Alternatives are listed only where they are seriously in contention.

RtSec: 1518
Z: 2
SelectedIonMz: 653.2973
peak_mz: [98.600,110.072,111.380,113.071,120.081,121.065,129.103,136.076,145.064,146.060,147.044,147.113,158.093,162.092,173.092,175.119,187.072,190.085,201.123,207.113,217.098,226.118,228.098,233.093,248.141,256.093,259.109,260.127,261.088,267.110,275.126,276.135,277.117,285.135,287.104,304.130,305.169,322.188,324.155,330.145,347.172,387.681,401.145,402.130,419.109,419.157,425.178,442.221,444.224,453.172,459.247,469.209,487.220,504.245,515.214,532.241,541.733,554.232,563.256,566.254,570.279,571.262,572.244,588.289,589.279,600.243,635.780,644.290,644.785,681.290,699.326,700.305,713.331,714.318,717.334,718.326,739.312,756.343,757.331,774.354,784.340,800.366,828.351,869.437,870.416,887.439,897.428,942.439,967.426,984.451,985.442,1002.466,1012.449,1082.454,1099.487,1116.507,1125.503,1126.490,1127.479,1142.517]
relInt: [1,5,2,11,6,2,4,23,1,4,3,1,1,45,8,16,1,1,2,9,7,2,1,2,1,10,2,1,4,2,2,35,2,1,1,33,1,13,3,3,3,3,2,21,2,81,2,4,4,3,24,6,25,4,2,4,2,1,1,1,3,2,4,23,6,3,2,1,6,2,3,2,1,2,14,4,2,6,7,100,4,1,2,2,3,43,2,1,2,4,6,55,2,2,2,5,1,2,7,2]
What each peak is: 175.119 [y1] | 322.188 [y2] | 459.247 [y3] | 588.289 [y4] | 717.334 [y5] | 774.354 [y6] | 387.681 [y6++] | 887.439 [y7] | 444.224 [y7++] | 1002.466 [y8] | 1116.507 [y9] | 190.085 [b1] | 304.130 [b2] | 419.157 [b3] | 532.241 [b4] | 158.093 [y1-NH3] | 442.221 [y3-NH3] | 570.279 [y4-H2O] | 699.326 [y5-H2O] | 756.343 [y6-H2O] | 757.331 [y6-NH3] | 870.416 [y7-NH3] | 984.451 [y8-H2O] | 985.442 [y8-NH3] | 1099.487 [y9-NH3] | 287.104 [b2-NH3] | 401.145 [b3-H2O] | 402.130 [b3-NH3] | 515.214 [b4-NH3] | 162.092 [a1] | 276.135 [a2] | 504.245 [a4] | 644.290 [parent-H2O++] | 644.785 [parent-NH3++] | 187.072 [GE internal] | 267.110 [EH internal] | 285.135 [HF internal] | 453.172 [GEEH internal] | 110.072 [immonium H] | 120.081 [immonium F] | 136.076 [immonium Y]
Candidate peptides:
1) [+26.0157]-YNDLGEEHFR (70%)
Observed mass: 1304.580 Da

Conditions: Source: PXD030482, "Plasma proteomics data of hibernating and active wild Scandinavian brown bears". The sample is from Ursus arctos arctos. EDTA plasma denatured with deoxycholate, reduced, alkylated, 50K MWCO filtration, permeate trypsin digested, StageTip desalted; nanoLC (C18, 60 min gradient) Q Exactive HF, data-dependent top-20 HCD, positive mode. Experimental condition: material: blood plasma (EDTA); extract: 50K MWCO filter permeate. Protein cleavage by trypsin. Mass spectrometer: Q Exactive HF. Fragmentation method: HCD.